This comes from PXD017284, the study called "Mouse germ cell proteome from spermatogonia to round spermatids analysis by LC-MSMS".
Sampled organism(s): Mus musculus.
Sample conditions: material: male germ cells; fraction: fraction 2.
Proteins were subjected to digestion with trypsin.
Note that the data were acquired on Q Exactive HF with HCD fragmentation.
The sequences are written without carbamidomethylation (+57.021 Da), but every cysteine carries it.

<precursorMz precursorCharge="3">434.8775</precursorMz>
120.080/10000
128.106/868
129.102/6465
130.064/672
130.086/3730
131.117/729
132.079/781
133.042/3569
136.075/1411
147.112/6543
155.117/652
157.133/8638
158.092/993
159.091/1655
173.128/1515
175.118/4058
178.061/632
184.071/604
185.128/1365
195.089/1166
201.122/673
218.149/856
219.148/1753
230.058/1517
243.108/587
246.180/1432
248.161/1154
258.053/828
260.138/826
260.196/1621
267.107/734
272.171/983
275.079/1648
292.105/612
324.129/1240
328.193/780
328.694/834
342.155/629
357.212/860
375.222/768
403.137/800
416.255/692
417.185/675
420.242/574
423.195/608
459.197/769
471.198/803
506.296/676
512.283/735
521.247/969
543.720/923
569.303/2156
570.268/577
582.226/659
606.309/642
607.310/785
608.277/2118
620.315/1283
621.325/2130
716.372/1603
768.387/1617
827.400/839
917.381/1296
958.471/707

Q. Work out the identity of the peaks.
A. 120.080 imm F, 129.102 y1-H2O, 130.086 y1-NH3, 133.042 imm C(cam), 147.112 y1, 157.133 a2, 185.128 b2, 246.180 y2, 324.129 int. GHE, 342.155 int. FGH, 357.212 y3-H2O, 375.222 y3, 403.137 int. CNQ, 423.195 int. GHEV, 459.197 b4, 471.198 int. FGHE, 512.283 y4, 569.303 y5, 716.372 y6, 827.400 y7-NH3, 958.471 y8

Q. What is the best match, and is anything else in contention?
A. ALCNQFGHEVK, 0.99